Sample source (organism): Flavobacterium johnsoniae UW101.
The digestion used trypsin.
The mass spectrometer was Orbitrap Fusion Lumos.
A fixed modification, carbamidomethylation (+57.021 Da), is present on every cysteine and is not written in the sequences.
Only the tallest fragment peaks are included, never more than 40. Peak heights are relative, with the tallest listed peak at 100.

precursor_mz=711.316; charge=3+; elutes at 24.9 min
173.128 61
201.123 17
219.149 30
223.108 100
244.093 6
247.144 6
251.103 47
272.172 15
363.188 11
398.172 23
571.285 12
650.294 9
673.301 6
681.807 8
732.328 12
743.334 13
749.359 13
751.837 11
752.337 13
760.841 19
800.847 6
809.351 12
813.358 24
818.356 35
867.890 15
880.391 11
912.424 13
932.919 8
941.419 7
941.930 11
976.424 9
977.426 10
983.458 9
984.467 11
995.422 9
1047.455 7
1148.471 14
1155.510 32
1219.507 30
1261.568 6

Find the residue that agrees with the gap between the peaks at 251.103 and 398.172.
The distance between the peaks is 147.069, which fits the residue mass of phenylalanine (F), 147.068.

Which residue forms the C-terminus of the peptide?
It is lysine (K).

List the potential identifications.
SYFVDGTTIH[Oxidation]DHGDAHSEK (good)

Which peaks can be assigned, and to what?
363.188 y3+; 571.285 y5+; 743.334 y7+; 880.391 y8+; 995.422 y9+; 1148.471 y10+; 1261.568 y11+; 681.807 y12++; 732.328 y13++; 760.841 y14++; 818.356 y15++; 867.890 y16++; 941.419 y17++; 251.103 b2+; 398.172 b3+; 984.467 b9+; 673.301 y12-NH3++; 751.837 y14-H2O++; 809.351 y15-H2O++; 932.919 y17-NH3++; 223.108 a2+; 219.149 int. FV-CO; 244.093 int. GDA; 247.144 int. FV; 752.337 y14-H2O++ M+1; 941.930 y17++ M+1

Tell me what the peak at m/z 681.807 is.
Peak at m/z 681.807, assigned y12++: the last 12 residues (TIHDHGDAHSEK), charge 2+.

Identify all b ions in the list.
b2, b3 and b9.